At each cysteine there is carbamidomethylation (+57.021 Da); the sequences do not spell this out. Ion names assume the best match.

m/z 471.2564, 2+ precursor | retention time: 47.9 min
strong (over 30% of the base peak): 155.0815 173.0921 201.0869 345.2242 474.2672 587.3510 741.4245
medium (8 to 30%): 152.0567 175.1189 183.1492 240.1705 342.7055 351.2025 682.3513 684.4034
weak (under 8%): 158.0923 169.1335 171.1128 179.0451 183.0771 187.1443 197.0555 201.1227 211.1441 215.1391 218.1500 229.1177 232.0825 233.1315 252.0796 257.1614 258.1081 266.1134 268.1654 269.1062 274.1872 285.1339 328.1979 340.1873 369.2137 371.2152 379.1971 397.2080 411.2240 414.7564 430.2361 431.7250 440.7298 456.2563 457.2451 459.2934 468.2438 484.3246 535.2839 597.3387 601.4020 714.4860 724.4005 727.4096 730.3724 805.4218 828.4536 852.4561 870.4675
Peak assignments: 175.1189 y1, 274.1872 y2, 345.2242 y3, 474.2672 y4, 587.3510 y5, 684.4034 y6, 342.7055 y6++, 741.4245 y7, 371.2152 y7++, 870.4675 y8, 201.0869 b2, 258.1081 b3, 468.2438 b5, 158.0923 y1-NH3, 257.1614 y2-NH3, 328.1979 y3-NH3, 456.2563 y4-H2O, 457.2451 y4-NH3, 724.4005 y7-NH3, 852.4561 y8-H2O, 183.0771 b2-H2O, 173.0921 a2, 155.0815 GP internal, 171.1128 AV internal, 183.1492 PI-CO internal, 211.1441 PI internal, 268.1654 GPI internal, 340.1873 PIE internal, 397.2080 EGPI internal, 411.2240 PIEA internal
Possible sequences:
1) AEGPIEAVR	99%
Formula: C40H68N12O14
Share of listed intensity explained: 81%
Bond coverage: 8 of 8
Protein: ABC transporter, ATP-binding protein (SPO2672, Q5LQ24)
Position in protein: 241-249
Taxon: Ruegeria pomeroyi
Stretches of unproven order: none

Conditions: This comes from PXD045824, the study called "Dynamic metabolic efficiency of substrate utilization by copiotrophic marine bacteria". Species in the dataset: Alteromonas macleodii and Ruegeria pomeroyi DSS-3. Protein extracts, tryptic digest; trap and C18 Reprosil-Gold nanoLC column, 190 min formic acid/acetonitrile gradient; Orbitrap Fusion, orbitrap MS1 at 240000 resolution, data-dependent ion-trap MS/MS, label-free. Experimental condition: strain: DSS-3; material: cells; medium: glucose + acetate. The sample was digested using trypsin. Instrument for these spectra: Orbitrap Fusion.